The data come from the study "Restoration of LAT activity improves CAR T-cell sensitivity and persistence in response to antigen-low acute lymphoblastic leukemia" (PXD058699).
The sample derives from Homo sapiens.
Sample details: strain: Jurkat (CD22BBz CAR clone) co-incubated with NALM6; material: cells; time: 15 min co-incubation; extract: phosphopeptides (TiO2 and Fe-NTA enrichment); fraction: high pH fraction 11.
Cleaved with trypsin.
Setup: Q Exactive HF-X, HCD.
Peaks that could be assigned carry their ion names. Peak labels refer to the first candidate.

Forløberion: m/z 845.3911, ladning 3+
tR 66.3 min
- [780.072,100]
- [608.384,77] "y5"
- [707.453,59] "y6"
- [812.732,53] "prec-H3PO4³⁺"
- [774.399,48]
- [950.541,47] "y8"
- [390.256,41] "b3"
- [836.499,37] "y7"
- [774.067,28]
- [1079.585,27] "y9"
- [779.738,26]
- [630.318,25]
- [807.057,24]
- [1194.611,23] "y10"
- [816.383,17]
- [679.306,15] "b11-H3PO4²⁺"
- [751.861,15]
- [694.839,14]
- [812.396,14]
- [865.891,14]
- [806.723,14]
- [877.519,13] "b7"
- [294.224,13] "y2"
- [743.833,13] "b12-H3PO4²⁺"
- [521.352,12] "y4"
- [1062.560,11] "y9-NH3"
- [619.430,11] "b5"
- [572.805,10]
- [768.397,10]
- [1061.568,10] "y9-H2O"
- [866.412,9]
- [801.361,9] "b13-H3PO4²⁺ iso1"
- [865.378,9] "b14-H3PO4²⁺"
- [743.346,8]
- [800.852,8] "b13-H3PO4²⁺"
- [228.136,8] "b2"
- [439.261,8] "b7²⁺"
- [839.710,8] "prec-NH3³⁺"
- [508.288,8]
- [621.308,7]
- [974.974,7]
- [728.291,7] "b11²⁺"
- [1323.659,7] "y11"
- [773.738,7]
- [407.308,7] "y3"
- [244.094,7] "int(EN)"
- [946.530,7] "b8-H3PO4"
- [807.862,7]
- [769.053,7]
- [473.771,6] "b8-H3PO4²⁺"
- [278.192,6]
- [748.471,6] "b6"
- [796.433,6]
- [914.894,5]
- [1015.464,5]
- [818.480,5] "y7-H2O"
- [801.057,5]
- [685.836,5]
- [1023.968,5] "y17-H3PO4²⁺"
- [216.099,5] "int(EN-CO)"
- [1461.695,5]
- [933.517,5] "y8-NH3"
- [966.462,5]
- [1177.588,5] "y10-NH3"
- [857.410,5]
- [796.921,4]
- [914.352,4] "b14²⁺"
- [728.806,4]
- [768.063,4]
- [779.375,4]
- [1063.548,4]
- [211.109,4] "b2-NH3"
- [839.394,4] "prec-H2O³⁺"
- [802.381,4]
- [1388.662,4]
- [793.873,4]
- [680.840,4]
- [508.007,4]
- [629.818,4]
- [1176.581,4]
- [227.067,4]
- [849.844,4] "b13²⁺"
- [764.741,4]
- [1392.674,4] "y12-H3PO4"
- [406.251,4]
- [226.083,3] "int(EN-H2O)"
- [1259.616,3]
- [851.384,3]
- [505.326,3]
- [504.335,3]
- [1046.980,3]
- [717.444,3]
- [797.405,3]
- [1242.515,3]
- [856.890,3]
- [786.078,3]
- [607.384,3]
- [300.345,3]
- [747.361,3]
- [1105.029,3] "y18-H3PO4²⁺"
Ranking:
1. VQR[Label:13C(6)]PK[Label:2H(4)]EES[Phospho]S[Phospho]EDENEVSNILR[Label:13C(6)]	confident
Formula: C84[13C]12H158[2H]4N30O45P2 | Intensity explained: 52% | Bonds covered: 15 of 19 | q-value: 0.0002 | Protein match: OTU domain-containing protein 4 (OTUD4, Q01804) | Species: Homo sapiens | Observed mass: 2533.151 Da